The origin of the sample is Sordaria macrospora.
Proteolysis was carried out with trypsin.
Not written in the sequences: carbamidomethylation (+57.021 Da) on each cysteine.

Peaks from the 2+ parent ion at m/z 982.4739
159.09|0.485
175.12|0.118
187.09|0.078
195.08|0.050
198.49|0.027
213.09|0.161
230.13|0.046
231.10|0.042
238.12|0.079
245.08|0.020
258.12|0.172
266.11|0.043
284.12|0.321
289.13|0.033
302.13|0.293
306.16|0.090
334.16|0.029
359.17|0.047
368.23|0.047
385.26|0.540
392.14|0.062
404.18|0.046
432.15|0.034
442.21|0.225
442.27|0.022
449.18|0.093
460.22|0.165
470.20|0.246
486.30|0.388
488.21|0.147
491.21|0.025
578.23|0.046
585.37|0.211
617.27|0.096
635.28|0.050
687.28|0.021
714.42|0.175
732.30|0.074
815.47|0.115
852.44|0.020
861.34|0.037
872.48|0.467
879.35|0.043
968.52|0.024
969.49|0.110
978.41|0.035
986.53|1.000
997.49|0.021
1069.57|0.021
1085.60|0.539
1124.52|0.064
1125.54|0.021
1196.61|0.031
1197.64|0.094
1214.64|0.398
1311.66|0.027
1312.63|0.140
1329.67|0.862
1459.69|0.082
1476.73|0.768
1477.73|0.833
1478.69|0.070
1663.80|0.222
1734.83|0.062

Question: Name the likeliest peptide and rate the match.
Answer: ETAWFDEVNGTEVTPLR
P(correct): 0.99

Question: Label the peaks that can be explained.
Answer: 159.09 imm(W), 175.12 y1, 213.09 b2-H2O, 230.13 internal-AW-CO, 231.10 b2, 245.08 internal-DE, 258.12 internal-AW, 284.12 b3-H2O, 302.13 b3, 306.16 internal-WF-CO, 334.16 internal-WF, 359.17 internal-TAW, 368.23 y3-NH3, 385.26 y3, 392.14 internal-FDE, 449.18 internal-WFD, 460.22 a4, 470.20 b4-H2O, 486.30 y4, 488.21 b4, 491.21 internal-FDEV, 578.23 internal-WFDE, 585.37 y5, 617.27 b5-H2O, 635.28 b5, 714.42 y6, 732.30 b6-H2O, 815.47 y7, 861.34 b7-H2O, 872.48 y8, 879.35 b7, 968.52 y9-H2O, 969.49 y9-NH3, 986.53 y9, 1085.60 y10, 1196.61 y11-H2O, 1214.64 y11, 1311.66 y12-H2O, 1312.63 y12-NH3, 1329.67 y12, 1459.69 y13-NH3, 1476.73 y13, 1477.73 y13 13C

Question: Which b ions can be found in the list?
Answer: b2, b3, b4, b5 and b7.

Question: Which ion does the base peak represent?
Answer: The annotation at m/z 986.53 is y9, which stands for the last 9 residues (NGTEVTPLR), charge 1+.